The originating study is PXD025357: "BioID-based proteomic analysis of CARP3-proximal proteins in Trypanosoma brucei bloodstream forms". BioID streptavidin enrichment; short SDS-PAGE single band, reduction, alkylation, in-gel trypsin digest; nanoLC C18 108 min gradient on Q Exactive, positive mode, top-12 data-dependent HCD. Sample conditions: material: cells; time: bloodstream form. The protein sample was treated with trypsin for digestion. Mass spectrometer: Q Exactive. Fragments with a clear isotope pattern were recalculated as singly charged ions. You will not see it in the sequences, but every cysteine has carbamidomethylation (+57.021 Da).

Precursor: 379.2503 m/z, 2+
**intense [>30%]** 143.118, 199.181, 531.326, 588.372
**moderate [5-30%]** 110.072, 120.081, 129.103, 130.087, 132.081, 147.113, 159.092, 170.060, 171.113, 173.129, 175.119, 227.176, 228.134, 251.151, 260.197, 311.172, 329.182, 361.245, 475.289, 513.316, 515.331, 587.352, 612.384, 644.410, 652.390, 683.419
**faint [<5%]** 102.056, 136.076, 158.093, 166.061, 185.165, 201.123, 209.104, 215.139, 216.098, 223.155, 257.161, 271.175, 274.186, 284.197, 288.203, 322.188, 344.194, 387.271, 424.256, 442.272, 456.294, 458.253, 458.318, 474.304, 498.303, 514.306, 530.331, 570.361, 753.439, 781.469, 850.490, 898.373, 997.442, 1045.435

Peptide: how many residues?
7 residues.

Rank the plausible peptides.
#1 IIGISVR, 95%

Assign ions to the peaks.
158.093	y1-NH3
175.119	y1
199.181	a2
227.176	b2
257.161	y2-NH3
274.186	y2
284.197	b3
344.194	y3-NH3
456.294	y4-H2O
474.304	y4
513.316	y5-H2O
531.326	y5
644.410	y6

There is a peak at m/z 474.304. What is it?
You are looking at y4 at m/z 474.304, which corresponds to the last 4 residues (ISVR), charge 1+.

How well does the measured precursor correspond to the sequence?
The theoretical value, m/z 379.2502, yields a relative error of +0.4 ppm.

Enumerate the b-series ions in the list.
b2 and b3.